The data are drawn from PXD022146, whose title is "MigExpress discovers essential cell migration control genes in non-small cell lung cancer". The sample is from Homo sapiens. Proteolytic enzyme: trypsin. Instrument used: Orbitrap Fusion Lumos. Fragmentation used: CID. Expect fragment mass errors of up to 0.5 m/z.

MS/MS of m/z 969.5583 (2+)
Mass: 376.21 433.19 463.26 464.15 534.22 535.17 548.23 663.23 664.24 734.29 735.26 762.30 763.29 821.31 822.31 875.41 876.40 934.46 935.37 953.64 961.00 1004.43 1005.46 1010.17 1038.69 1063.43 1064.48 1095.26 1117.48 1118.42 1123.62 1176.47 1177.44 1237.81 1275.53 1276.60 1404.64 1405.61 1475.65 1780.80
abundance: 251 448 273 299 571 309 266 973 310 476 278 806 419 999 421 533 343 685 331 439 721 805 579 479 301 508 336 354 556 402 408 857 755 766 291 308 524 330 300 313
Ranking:
1) (tmt)-SFAQVLELSAEASK(tmt)	0.99
Modifications: a TMT 6/10/11-plex tag on the N-terminus and a TMT 6/10/11-plex tag on K14
Observed mass: 1937.102 Da
Stretches of unproven order: S1-F2, A3-V5, A10-E11
Marked peaks: 376.21 -> y1; 463.26 -> y2; 464.15 -> b2; 534.22 -> y3; 663.23 -> y4 or b4; 734.29 -> y5; 735.26 -> y5 M+1; 762.30 -> b5; 763.29 -> b5 M+1; 821.31 -> y6; 822.31 -> y6 M+1; 875.41 -> b6; 876.40 -> b6 M+1; 934.46 -> y7; 935.37 -> y7 M+1; 1004.43 -> b7; 1005.46 -> b7 M+1; 1063.43 -> y8; 1064.48 -> y8 M+1; 1117.48 -> b8; 1118.42 -> b8 M+1; 1176.47 -> y9; 1177.44 -> y9 M+1; 1275.53 -> y10 or b10; 1404.64 -> b11; 1405.61 -> b11 M+1; 1475.65 -> b12